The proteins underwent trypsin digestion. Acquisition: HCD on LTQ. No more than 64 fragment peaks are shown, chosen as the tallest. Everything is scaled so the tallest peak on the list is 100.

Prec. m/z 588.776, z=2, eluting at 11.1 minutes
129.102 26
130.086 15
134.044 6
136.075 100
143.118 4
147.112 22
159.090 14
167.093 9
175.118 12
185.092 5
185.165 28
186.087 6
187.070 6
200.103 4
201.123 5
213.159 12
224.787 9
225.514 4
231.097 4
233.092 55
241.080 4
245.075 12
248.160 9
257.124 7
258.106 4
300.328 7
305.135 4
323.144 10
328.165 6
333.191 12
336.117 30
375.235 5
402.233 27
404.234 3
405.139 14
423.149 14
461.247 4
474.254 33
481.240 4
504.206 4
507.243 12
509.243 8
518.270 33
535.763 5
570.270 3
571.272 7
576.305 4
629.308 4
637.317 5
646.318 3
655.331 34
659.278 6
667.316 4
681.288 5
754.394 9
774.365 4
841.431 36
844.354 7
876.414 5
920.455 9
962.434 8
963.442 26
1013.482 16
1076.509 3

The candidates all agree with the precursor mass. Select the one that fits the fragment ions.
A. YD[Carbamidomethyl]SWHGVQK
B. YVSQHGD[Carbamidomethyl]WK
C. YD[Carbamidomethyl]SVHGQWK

Option C: YD[Carbamidomethyl]SVHGQWK. b and y ions that find a matching peak: 7 for A, 5 for B and 14 for C.

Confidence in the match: fairly high, 85%
Alternatives: [Carbamidomethyl]-YDSVHGQWK, very low, 5%
Assigned peaks (first sequence): 129.102 [y1-H2O+]; 130.086 [y1-NH3+]; 136.075 [Imm-Y]; 147.112 [y1+]; 159.090 [Imm-W]; 186.087 [internal-GQ]; 323.144 [internal-HGQ]; 328.165 [y5++]; 333.191 [y2+]; 336.117 [b2+]; 405.139 [b3-H2O+]; 423.149 [b3+]; 461.247 [y3+]; 504.206 [b4-H2O+]; 507.243 [y8++]; 518.270 [y4+]; 655.331 [y5+]; 659.278 [b5+]; 754.394 [y6+]; 841.431 [y7+]; 844.354 [b7+]; 1013.482 [y8+]